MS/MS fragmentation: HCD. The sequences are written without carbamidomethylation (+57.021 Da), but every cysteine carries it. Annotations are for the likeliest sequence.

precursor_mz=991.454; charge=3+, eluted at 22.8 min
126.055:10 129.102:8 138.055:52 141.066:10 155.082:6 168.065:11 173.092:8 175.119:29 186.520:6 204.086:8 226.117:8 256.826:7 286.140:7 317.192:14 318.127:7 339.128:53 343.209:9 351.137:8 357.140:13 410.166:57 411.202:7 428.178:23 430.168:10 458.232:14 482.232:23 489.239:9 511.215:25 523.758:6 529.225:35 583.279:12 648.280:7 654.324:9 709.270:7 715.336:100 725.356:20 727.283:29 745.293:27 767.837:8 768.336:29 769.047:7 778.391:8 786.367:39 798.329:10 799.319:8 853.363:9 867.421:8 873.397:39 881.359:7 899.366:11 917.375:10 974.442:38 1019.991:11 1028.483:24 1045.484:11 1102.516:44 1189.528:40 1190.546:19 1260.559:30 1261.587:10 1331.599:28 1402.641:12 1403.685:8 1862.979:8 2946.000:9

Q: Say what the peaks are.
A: y1 (175.119), y3 (317.192), y5 (489.239), y7 (715.336), y8 (786.367), y9 (873.397), y10 (974.442), y11 (1045.484), y12 (1102.516), y13 (1189.528), y14 (1260.559), y15 (1331.599), y16 (1402.641), y25^2 (1028.483), b4 (357.140), b5 (428.178), b6 (529.225), b8 (745.293), b10 (917.375), y25-17^2 (1019.991), b4-18 (339.128), b5-18 (410.166), b6-18 (511.215), b8-18 (727.283), b9-18 (798.329), b9-17 (799.319), b10-18 (899.366), int(PG) (155.082), int(AT) (173.092), int(PGA) (226.117), int(TDT) (318.127)

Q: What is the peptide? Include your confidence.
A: [-17.0265]-QSASATDTATPGAAGGATAAAASGATSAPEGDAAR [confident, 99%]